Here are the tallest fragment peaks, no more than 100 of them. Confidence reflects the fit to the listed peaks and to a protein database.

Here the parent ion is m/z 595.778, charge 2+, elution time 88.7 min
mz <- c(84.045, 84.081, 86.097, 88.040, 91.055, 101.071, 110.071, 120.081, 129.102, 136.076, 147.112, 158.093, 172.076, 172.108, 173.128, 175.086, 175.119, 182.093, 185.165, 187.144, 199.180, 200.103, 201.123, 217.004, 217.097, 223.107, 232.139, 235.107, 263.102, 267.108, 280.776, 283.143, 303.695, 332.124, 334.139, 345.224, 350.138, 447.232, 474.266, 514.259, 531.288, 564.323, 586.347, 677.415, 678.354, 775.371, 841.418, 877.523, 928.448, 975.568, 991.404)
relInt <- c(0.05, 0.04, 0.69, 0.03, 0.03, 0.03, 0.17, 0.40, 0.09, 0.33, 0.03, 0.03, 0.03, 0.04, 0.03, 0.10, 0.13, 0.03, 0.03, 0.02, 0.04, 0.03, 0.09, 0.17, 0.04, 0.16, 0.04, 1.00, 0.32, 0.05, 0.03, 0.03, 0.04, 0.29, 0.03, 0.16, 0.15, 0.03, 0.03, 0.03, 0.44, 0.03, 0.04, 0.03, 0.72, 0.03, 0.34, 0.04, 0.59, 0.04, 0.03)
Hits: {"DFSYFGELGR": 0.99}
Molecular formula: C55H75N13O17
Intensity explained: 78%
Bonds covered: 8 of 9
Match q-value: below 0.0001
Protein match: Redox-sensing transcriptional repressor Rex (rex, Q8DU91)
Measured neutral mass: 1189.541 Da
Residues the ladder does not order: D1-F2
Peaks accounted for:
175.119: y1
232.139: y2
345.224: y3
474.266: y4
531.288: y5
678.354: y6
841.418: y7
928.448: y8
263.102: b2
350.138: b3
158.093: y1-17
514.259: y5-17
332.124: b3-18
88.040: a1
235.107: a2
334.139: internal-FGE
84.045: Imm-E-18
86.097: Imm-L/I
120.081: Imm-F
136.076: Imm-Y

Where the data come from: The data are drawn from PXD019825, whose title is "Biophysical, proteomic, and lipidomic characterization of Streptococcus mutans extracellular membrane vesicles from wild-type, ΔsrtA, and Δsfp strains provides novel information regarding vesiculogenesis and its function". Species: Streptococcus mutans serotype C. Digest: trypsin. Source instrument: Q Exactive HF.